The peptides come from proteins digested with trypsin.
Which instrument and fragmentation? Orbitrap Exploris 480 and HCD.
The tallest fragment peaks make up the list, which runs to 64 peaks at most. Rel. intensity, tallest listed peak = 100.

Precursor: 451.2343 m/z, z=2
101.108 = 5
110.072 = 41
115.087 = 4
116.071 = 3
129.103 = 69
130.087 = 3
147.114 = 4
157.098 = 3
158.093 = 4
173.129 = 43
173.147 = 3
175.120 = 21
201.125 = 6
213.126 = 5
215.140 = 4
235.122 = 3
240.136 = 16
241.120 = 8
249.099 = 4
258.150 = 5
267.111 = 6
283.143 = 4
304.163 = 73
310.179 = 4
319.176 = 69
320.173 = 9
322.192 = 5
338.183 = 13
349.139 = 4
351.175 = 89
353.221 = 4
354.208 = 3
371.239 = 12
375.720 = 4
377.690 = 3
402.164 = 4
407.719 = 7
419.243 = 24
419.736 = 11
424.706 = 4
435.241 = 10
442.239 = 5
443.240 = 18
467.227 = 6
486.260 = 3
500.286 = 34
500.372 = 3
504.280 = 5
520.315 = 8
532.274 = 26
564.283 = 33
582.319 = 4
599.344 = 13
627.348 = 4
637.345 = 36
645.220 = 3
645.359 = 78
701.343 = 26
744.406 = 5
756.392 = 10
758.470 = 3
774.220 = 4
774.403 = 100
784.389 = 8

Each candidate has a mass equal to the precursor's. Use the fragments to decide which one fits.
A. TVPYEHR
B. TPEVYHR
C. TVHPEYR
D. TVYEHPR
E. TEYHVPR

Candidate C: TVHPEYR. b and y ions matched: 4 for A, 1 for B, 8 for C, 4 for D and 2 for E.

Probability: 0.90
Fragment assignments: imm(H) (110.072), y1-NH3 (158.093), a2 (173.129), y1 (175.120), b2 (201.125), b3-H2O (320.173), b3 (338.183), y5 2+ (351.175), b4 (435.241), y3 (467.227), b5 (564.283), y5 (701.343)